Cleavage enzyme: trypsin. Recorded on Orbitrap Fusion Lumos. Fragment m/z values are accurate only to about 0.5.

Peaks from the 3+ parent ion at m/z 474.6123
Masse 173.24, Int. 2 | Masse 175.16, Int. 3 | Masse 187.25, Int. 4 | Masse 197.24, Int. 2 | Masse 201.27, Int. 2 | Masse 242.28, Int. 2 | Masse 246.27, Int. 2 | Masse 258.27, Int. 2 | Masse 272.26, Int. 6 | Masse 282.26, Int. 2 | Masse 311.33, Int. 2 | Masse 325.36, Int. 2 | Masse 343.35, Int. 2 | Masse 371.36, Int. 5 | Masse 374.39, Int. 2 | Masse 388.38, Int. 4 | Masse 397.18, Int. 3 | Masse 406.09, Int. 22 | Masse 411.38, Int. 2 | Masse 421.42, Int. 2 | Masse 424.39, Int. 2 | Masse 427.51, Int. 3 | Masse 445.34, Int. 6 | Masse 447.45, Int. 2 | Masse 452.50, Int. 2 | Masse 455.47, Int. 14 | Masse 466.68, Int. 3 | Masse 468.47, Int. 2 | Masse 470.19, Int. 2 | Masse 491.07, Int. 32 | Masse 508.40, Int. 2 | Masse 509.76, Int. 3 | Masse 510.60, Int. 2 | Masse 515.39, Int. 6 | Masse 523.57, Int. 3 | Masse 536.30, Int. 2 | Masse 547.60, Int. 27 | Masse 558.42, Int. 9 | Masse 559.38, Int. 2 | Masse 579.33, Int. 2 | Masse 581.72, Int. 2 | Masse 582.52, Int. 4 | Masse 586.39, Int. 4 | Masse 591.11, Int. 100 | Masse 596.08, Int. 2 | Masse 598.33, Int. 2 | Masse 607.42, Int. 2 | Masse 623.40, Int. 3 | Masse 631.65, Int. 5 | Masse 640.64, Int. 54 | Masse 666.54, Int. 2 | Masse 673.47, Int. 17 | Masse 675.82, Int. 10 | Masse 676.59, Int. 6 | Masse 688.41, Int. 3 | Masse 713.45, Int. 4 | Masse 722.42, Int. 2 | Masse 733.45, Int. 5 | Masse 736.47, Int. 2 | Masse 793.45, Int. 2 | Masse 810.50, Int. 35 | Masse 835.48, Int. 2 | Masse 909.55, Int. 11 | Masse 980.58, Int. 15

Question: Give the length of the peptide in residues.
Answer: Residue count: 14.

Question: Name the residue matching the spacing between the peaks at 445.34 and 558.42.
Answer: The gap is 113.08, which matches leucine or isoleucine (L/I), residue mass 113.08.

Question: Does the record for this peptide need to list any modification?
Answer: None to report.

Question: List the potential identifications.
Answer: AAVSIAVHDLAAKR
Confidence in the match: confident, 99%

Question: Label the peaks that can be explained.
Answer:
y11++ 591.11
y12++ 640.64
y7 810.50
y9++ 491.07
y10++ 547.60
y7++ 406.09
y6 673.47
y9 980.58
y8++ 455.47
y8 909.55
y13++ 675.82
y5 558.42
y4 445.34
y1 175.16
y3 374.39
b3 242.28
y5 13C 559.38

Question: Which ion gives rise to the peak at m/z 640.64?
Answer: At m/z 640.64: y12++, corresponding to the last 12 residues (VSIAVHDLAAKR), charge 2+.

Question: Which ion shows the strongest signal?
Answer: That peak, m/z 591.11, is y11++: the last 11 residues (SIAVHDLAAKR), charge 2+.

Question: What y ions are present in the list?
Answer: y1, y3, y4, y5, y6, y7, y8, y9, y10, y11, y12 and y13.

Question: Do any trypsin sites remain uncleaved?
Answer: 1 (after K13).